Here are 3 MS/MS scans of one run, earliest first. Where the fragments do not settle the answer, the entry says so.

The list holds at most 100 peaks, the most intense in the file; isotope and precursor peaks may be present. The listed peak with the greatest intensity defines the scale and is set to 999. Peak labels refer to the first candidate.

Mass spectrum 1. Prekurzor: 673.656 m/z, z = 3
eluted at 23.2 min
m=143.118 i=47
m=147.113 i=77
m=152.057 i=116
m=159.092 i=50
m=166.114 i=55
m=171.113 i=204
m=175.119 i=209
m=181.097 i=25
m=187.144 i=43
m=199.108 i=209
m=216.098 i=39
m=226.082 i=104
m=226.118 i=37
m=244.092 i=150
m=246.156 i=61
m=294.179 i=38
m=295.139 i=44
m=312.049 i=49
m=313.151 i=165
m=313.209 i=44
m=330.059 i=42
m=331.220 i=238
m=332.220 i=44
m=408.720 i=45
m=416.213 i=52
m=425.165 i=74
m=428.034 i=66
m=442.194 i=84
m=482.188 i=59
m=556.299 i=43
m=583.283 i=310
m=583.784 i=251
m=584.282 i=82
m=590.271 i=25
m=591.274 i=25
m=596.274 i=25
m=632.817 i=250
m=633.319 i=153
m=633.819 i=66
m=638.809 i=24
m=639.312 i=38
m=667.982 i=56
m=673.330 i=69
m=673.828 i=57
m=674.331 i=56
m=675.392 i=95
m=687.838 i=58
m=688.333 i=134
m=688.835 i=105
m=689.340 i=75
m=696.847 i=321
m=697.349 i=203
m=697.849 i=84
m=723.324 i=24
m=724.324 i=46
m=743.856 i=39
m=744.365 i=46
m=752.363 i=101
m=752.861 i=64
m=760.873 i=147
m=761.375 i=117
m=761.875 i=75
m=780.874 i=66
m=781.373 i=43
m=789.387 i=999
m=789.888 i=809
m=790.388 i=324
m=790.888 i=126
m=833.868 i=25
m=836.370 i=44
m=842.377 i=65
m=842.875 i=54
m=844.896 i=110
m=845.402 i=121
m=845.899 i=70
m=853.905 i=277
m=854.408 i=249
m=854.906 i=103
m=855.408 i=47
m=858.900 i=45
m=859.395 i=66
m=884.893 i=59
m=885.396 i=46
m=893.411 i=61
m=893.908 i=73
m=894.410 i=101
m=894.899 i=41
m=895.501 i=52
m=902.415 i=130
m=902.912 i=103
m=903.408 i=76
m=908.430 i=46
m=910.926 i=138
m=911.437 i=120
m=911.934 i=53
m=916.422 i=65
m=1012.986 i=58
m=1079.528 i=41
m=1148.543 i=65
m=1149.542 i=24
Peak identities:
- y2^2, 166.114
- a2, 171.113
- y1, 175.119
- b2-18, 181.097
- b2, 199.108
- internal NE-28, 216.098
- internal NE-18, 226.082
- internal NE, 244.092
- b3-18, 295.139
- b3, 313.151
- y2-18, 313.209
- y2, 331.220
- y2 13C, 332.220
- y6^2, 408.720
- b4-17, 425.165
- b4, 442.194
- b5-17, 482.188
- y4-18, 556.299
- y9^2, 583.283
- y9^2 13C, 583.784
- y9^2 13C2, 584.282
- y10^2, 632.817
- y10^2 13C, 633.319
- y10^2 13C2, 633.819
- prec-17^3, 667.982
- y11-18^2, 687.838
- y11-17^2, 688.333
- y11-17^2 13C, 688.835
- y11-17^2 13C2, 689.340
- y11^2, 696.847
- y11^2 13C, 697.349
- y11^2 13C2, 697.849
- y12-17^2, 752.363
- y12-17^2 13C, 752.861
- y12^2, 760.873
- y12^2 13C, 761.375
- y12^2 13C2, 761.875
- y13-17^2, 780.874
- y13-17^2 13C, 781.373
- y13^2, 789.387
- y13^2 13C, 789.888
- y13^2 13C2, 790.388
- y13^2 13C3, 790.888
- y14-18^2, 844.896
- y14-18^2 13C, 845.402
- y14-18^2 13C2, 845.899
- y14^2, 853.905
- y14^2 13C, 854.408
- y14^2 13C2, 854.906
- y14^2 13C3, 855.408
- b9-18, 893.411
- y15-17^2, 902.415
- y15-17^2 13C, 902.912
- y15-17^2 13C2, 903.408
- y15^2, 910.926
- y9-17, 1148.543
- y9-17 13C, 1149.542
Leading candidate: (fo)-GLNEGQQVGYELEQDRR
Certainty: 80%
Observed mass: 2017.946 Da

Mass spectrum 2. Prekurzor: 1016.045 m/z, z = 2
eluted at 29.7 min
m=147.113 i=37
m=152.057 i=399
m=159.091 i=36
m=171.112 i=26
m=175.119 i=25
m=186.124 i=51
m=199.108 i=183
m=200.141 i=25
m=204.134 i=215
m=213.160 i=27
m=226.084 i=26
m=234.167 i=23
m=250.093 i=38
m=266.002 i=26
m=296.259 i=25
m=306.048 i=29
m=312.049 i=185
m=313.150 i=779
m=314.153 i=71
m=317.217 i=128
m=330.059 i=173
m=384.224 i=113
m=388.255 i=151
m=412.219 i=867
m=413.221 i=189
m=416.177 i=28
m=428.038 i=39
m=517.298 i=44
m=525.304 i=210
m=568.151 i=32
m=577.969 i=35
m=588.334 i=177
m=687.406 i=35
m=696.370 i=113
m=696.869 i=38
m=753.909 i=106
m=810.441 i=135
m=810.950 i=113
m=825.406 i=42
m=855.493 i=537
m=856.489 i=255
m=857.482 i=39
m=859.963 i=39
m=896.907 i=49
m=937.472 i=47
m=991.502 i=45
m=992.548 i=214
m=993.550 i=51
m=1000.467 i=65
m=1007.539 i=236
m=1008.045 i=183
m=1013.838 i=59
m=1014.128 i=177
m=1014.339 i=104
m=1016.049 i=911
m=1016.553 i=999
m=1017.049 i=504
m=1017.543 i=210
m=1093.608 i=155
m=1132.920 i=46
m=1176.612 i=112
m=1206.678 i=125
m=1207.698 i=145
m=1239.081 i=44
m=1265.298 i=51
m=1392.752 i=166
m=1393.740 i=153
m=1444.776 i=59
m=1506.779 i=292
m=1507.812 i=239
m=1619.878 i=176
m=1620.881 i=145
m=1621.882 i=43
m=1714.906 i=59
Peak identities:
- y1, 147.113
- a2, 171.112
- y2-18, 186.124
- b2, 199.108
- y2, 204.134
- internal VL, 213.160
- b3, 313.150
- b3 13C, 314.153
- y3, 317.217
- a4, 384.224
- y4, 388.255
- b4, 412.219
- b4 13C, 413.221
- y5, 517.298
- b5, 525.304
- y6, 588.334
- y7, 687.406
- b7, 696.370
- y15^2, 753.909
- y16^2, 810.441
- y16^2 13C, 810.950
- b8, 825.406
- y9, 855.493
- y9 13C, 856.489
- y17^2, 859.963
- y10, 992.548
- y10 13C, 993.550
- prec-17^2, 1007.539
- prec-17^2 13C, 1008.045
- prec^2, 1016.049
- prec^2 13C, 1016.553
- prec^2 13C2, 1017.049
- prec^2 13C3, 1017.543
- y11, 1093.608
- b11, 1176.612
- y12, 1206.678
- y14, 1392.752
- y15, 1506.779
- y16, 1619.878
- y16 13C, 1620.881
- y16 13C2, 1621.882
- b17, 1714.906
Leading candidate: (fo)-GLNVLNGELTHPAVAEALGK
Certainty: 90%
Molecular formula: C89H147N25O29 | Theoretical neutral mass: 2030.0797 Da | Cleavages seen: 17 of 19 | From protein: Alanine dehydrogenase (CCNA_03689, A0A0H3CC84) | Species: Caulobacter vibrioides | Observed mass: 2030.075 Da | Order taken from the database: G1-L2, P12-A13

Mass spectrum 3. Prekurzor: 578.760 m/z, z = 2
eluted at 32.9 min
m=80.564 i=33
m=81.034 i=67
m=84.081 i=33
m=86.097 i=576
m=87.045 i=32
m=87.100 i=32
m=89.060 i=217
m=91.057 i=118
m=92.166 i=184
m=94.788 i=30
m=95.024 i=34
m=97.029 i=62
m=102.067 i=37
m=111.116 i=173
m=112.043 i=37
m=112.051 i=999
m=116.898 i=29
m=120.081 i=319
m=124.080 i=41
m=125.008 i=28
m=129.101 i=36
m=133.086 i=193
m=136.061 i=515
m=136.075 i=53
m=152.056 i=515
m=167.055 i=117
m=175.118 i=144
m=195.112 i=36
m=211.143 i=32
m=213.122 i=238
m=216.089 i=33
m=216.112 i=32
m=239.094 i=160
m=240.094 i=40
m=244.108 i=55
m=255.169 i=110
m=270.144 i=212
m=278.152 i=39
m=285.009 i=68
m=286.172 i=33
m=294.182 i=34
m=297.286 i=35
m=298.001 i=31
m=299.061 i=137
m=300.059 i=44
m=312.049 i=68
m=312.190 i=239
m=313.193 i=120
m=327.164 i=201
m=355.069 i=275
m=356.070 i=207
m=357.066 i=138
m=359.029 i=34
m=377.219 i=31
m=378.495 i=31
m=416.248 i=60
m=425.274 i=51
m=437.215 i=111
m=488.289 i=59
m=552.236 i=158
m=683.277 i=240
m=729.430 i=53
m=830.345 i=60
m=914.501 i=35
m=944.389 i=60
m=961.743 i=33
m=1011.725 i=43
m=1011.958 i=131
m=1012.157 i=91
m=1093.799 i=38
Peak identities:
- L/I immonium, 86.097
- L/I immonium 13C, 87.100
- F immonium, 120.081
- y1, 175.118
- b2-18, 195.112
- b2, 213.122
- b3, 270.144
- b4, 327.164
- y3, 437.215
- y4, 552.236
- y5, 683.277
- y6, 830.345
- y8, 944.389
Leading candidate: (fo)-IAGGFMDFDR
Certainty: 90%
Molecular formula: C51H73N13O16S | Theoretical neutral mass: 1155.5019 Da | Cleavages seen: 7 of 9 | From protein: Large ribosomal subunit protein uL1 (rplA, B8H0P3) | Species: Caulobacter vibrioides | Observed mass: 1155.505 Da | Order taken from the database: I1-A2, F8-D9

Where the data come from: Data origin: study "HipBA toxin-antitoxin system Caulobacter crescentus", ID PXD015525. Sample origin: Caulobacter vibrioides NA1000. The peptides come from proteins digested with trypsin. Run on Q Exactive, fragmented with HCD.